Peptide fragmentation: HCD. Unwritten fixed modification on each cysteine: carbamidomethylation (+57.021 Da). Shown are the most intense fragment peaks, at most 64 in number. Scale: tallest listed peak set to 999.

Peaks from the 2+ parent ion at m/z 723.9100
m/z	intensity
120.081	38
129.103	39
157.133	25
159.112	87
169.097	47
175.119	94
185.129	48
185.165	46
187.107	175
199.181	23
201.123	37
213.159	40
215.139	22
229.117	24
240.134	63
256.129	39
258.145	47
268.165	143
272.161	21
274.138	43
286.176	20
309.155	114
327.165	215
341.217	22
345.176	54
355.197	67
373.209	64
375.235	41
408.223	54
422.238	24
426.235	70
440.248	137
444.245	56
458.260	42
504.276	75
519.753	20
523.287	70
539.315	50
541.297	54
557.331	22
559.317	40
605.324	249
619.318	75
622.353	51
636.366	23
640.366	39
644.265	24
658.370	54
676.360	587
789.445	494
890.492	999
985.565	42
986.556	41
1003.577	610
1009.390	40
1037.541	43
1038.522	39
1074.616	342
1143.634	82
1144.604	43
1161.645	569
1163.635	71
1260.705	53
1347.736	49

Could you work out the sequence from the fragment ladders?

The precursor at m/z 723.9100 with charge 2+ has a neutral mass of 1445.805 Da.

y series, read from the C-terminus, starting from water plus a proton (19.018):
y1 175.119: +156.101 = R
y3 375.235: +200.116 = a gap (could be L/I + S, or T + V, in either order)
y4 504.276: +129.041 = E
y5 605.324: +101.048 = T
y6 676.360: +71.036 = A
y7 789.445: +113.085 = L/I
y8 890.492: +101.047 = T
y9 1003.577: +113.085 = L/I
y10 1074.616: +71.039 = A
y11 1161.645: +87.029 = S
y12 1260.705: +99.060 = V
y13 1347.736: +87.031 = S
From the end of the y ladder to the whole peptide (MH+): 99.08 = V

Start at 1.007 (a proton) and follow the b series from the N-terminus:
b2 187.107: +186.100 = a gap (could be S + V, in either order)
b3 286.176: +99.069 = V
b4 373.209: +87.033 = S
b5 444.245: +71.036 = A
b6 557.331: +113.086 = L/I
b7 658.370: +101.039 = T

So far the sequence reads VSVSALTLATE[200.116 Da]R, with masses in place of the unread parts. I and L are not distinguished.

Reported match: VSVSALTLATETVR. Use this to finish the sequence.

The gap of 200.116 is TV, calculated 200.116.
Calculated mass 1445.809 Da; observed 1445.805 Da.

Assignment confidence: near certain
Ion assignments: 157.133 = int. AL-CO, 159.112 = a2, 169.097 = b2-H2O, 175.119 = y1, 185.129 = int. AL, 187.107 = b2, 201.123 = int. TV, 215.139 = int. LT, 240.134 = int. VSA-H2O, 256.129 = int. SVS-H2O, 258.145 = int. VSA, 268.165 = b3-H2O, 272.161 = int. SAL, 274.138 = int. SVS, 286.176 = b3, 345.176 = int. SVSA, 355.197 = b4-H2O, 373.209 = b4, 375.235 = y3, 426.235 = b5-H2O, 444.245 = b5, 504.276 = y4, 539.315 = b6-H2O, 557.331 = b6, 605.324 = y5, 622.353 = y12-NH3 2+, 640.366 = b7-H2O, 658.370 = b7, 676.360 = y6, 789.445 = y7, 890.492 = y8, 985.565 = y9-H2O, 986.556 = y9-NH3, 1003.577 = y9, 1074.616 = y10, 1143.634 = y11-H2O, 1161.645 = y11, 1260.705 = y12, 1347.736 = y13